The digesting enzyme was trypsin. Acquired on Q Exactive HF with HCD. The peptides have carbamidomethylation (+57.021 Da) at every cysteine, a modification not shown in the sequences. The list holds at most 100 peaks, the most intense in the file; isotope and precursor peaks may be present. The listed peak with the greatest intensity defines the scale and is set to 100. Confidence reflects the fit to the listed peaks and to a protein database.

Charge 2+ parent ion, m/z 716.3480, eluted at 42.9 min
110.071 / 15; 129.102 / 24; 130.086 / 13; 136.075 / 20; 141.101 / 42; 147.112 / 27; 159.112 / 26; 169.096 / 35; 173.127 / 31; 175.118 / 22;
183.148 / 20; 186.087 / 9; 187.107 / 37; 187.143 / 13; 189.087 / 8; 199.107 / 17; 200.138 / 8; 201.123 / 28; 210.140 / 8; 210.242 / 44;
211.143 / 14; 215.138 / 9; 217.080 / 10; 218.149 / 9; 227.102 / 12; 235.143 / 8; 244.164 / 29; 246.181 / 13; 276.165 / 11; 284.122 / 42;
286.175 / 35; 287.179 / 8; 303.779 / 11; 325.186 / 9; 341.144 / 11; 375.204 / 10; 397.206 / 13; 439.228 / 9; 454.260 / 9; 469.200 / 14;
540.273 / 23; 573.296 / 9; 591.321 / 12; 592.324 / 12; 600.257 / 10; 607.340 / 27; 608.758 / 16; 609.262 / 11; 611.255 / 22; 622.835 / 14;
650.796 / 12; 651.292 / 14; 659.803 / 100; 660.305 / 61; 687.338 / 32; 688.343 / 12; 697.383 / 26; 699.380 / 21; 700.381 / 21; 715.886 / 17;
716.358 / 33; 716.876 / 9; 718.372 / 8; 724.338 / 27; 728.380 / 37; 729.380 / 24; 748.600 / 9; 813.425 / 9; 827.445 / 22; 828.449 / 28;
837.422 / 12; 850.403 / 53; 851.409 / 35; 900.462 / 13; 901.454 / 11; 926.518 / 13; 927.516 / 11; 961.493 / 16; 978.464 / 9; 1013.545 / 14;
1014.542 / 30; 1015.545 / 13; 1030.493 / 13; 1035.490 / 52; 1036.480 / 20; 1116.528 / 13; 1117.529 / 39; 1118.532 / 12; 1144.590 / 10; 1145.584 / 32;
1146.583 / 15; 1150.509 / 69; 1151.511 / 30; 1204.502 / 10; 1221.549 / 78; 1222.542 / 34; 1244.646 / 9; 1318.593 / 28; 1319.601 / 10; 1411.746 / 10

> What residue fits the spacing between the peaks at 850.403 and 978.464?
Subtraction gives 128.061, which matches the residue mass of glutamine (Q) (128.059).

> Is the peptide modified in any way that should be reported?
Negative.

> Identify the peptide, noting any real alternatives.
IPADGQYFTYTR - 0.99

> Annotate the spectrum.
mz,ion
175.118,y1
276.165,y2
439.228,y3
540.273,y4
687.338,y5
850.403,y6
978.464,y7
1035.490,y8
1150.509,y9
1221.549,y10
1318.593,y11
659.803,y11^2
211.143,b2
397.206,b4
650.796,y11-18^2
651.292,y11-17^2
183.148,a2
284.122,internal-PAD
341.144,internal-PADG
469.200,internal-PADGQ
136.075,imm Y
660.305,y11^2 M+1
688.343,y5 M+1
851.409,y6 M+1
1151.511,y9 M+1
1222.542,y10 M+1
1319.601,y11 M+1

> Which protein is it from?
Retinal dehydrogenase 1-like (LOC116289168, A0A6P8HH62, Actinia tenebrosa), residues 132 to 143.